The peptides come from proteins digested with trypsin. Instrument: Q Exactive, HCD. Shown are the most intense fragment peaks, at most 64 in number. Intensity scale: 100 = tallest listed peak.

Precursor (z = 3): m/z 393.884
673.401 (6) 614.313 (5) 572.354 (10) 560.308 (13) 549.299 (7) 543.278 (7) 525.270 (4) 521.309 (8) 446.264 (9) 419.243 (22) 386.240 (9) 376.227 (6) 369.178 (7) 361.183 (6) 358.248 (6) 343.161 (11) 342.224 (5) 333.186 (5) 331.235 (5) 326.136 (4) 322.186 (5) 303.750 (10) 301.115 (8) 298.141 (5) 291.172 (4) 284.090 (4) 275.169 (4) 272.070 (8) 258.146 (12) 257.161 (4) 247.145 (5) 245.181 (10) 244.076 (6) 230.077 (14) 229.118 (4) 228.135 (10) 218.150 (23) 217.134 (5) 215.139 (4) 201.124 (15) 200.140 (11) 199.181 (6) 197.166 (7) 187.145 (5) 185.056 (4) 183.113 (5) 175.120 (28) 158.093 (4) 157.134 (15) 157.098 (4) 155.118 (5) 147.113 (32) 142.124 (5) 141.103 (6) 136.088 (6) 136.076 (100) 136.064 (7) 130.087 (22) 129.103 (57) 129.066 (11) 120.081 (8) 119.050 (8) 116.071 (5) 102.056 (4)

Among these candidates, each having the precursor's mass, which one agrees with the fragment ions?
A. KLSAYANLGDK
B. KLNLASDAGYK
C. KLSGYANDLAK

The answer is C. Matched b and y ions: 1 for A, 1 for B and 7 for C.

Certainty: 99%
Fragment annotation: 136.076 -> Imm-Y, 129.103 -> y1-H2O, 147.113 -> y1, 218.150 -> y2, 130.087 -> y1-NH3, 201.124 -> y2-NH3, 560.308 -> y5, 258.146 -> int. LSG, 200.140 -> y2-H2O, 343.161 -> int. NDL, 386.240 -> b4, 446.264 -> y4, 521.309 -> a5, 301.115 -> int. AND, 543.278 -> y5-NH3, 549.299 -> b5, 358.248 -> a4, 331.235 -> y3, 614.313 -> y6-NH3